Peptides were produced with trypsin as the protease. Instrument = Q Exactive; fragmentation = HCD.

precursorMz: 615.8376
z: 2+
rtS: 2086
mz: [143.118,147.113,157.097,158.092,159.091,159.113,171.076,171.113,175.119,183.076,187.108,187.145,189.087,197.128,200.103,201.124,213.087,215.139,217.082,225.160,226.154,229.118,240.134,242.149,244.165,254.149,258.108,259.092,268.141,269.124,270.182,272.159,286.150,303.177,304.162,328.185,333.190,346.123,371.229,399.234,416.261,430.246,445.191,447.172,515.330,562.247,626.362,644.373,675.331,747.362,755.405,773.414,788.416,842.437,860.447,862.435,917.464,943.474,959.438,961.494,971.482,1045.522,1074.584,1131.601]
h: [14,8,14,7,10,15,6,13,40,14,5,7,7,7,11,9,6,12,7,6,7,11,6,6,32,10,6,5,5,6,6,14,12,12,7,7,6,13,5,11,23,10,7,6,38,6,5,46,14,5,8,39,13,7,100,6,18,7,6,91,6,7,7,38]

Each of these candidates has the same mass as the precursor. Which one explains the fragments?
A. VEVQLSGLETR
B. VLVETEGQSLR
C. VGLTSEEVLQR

C, VGLTSEEVLQR. A count of matched b and y ions gives 4 for A, 3 for B and 13 for C.

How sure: very high, 99%
Ions assigned:
internal GL-28 143.118
b2 157.097
y1-17 158.092
internal TS-18 171.076
internal GL 171.113
y1 175.119
internal LT-28 187.145
internal TS 189.087
internal LT-18 197.128
internal EV-28 201.124
internal LT 215.139
internal SE 217.082
internal EV 229.118
internal LQ 242.149
internal GLT-18 254.149
internal EE 259.092
b3 270.182
internal GLT 272.159
y2-17 286.150
y2 303.177
internal SEE 346.123
b4 371.229
y3-17 399.234
y3 416.261
internal SEEV 445.191
internal TSEE 447.172
y4 515.330
y5-18 626.362
y5 644.373
y6-18 755.405
y6 773.414
y7-18 842.437
y7 860.447
y8 961.494
y9 1074.584
y10 1131.601